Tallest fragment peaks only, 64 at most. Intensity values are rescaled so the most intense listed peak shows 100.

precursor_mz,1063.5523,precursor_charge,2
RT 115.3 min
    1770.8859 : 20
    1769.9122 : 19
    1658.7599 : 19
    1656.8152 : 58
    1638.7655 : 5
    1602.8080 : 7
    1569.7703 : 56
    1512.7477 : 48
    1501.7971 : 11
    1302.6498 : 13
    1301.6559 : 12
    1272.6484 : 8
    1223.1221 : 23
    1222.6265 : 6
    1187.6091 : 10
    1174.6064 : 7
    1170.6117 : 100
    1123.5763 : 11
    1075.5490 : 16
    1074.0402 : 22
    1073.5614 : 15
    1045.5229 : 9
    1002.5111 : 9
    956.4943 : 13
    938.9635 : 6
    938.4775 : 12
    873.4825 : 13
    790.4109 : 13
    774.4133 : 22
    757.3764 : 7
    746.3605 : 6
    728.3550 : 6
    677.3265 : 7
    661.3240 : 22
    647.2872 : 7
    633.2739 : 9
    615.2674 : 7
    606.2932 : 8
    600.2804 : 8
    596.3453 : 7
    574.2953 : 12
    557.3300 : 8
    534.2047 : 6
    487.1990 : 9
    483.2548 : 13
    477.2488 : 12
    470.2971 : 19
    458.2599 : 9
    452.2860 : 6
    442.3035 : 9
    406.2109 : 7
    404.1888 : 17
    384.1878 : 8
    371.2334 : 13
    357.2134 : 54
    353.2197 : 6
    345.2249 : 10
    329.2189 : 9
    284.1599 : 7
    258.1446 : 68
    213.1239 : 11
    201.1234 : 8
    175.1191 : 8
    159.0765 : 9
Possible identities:
  SAVVLSGPNMPAEVLSGINDR - 80%
  SAVVLSGPNMPADLLSGINDR - 20%
Measured neutral mass: 2125.090 Da
Peak labels for the first candidate:
159.0765	b2
175.1191	y1
201.1234	internal LS
258.1446	b3
329.2189	a4
357.2134	b4
404.1888	y3
442.3035	a5
452.2860	b5-H2O
470.2971	b5
557.3300	b6
574.2953	y5
596.3453	b7-H2O
661.3240	y6
757.3764	y7-NH3
774.4133	y7
873.4825	y8
938.4775	b10-H2O
956.4943	b10
1073.5614	y10
1170.6117	y11
1301.6559	y12
1302.6498	y12+i
1512.7477	y14
1569.7703	y15
1656.8152	y16

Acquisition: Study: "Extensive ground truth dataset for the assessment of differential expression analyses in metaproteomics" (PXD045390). The peptides come from proteins digested with trypsin. MS instrument: Orbitrap Exploris 480 | fragmentation: HCD.